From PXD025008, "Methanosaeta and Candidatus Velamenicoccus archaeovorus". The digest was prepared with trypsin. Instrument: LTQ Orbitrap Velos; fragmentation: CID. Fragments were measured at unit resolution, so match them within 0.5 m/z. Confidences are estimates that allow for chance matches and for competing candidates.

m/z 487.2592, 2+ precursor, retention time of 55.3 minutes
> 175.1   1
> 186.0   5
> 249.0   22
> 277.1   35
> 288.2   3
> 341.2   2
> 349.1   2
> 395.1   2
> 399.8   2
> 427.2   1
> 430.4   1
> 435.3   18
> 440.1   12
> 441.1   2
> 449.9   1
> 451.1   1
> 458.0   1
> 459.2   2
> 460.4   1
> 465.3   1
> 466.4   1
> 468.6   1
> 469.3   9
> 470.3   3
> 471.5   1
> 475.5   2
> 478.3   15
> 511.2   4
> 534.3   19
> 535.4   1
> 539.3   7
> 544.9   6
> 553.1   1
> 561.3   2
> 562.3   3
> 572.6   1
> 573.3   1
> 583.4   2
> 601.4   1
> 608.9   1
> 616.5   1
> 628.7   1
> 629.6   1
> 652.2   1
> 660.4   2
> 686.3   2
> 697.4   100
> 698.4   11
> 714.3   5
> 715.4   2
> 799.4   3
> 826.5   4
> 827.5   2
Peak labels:
ion	m/z
a2	249.0
b2	277.1
y2	288.2
y3	435.3
b3	440.1
b3 isotope	441.1
prec-H2O++	478.3
a4	511.2
y4	534.3
y4 isotope	535.4
b4	539.3
y5	697.4
y5 isotope	698.4
b6	799.4
y6	826.5
y6 isotope	827.5
Leading candidate: FEYVFLR, 99%
Formula: C49H68N10O11
Explained intensity: 77%